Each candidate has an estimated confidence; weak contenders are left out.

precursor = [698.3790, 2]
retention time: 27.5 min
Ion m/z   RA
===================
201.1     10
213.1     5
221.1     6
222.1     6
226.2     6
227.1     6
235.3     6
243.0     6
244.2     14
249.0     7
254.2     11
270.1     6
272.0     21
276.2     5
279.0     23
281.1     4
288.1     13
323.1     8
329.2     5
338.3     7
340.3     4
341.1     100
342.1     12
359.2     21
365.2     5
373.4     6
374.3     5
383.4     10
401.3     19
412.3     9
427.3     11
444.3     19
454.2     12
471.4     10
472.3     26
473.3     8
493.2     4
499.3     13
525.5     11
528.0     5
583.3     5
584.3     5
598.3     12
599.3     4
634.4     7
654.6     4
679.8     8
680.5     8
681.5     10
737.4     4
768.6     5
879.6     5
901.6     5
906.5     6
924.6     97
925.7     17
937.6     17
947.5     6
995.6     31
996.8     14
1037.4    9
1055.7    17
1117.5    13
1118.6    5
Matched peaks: 201.1: b2+, 226.2: y2-H2O+, 244.2: y2+ or a3+, 254.2: b3-H2O+, 272.0: b3+, 341.1: y3+, 383.4: b4-H2O+, 401.3: b4+, 412.3: y4+, 444.3: a5+, 454.2: b5-H2O+, 472.3: b5+, 473.3: b5+ isotope, 499.3: y5+, 598.3: y6+, 599.3: y6+ isotope, 879.6: b9-H2O+, 906.5: y9-H2O+, 924.6: y9+, 925.7: y9+ isotope, 995.6: y10+, 1055.7: b11+
Sequences that fit: {"LSAEAPTQVSAPPK": "almost certain, 99%"}
Elemental formula: C61H102N16O21; Theoretical neutral mass: 1394.7405 Da; Precursor mass error: +2.1 ppm; Intensity explained: 58%; Backbone bonds with an ion: 8 of 13; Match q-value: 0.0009; Protein match: Expressed sequence BB014433 (BB014433, Q8C5R5); Organism: Mus musculus; Order not fixed by the main ion series: L1-S2, P6-Q8, P12-K14

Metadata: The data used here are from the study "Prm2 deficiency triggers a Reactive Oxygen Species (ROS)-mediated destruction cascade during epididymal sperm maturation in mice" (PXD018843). Source organism: Mus musculus. Digestion: trypsin. Mass spectrometer LTQ Orbitrap Elite, fragmentation CID. The fragment scans are low resolution (about ±0.5 m/z).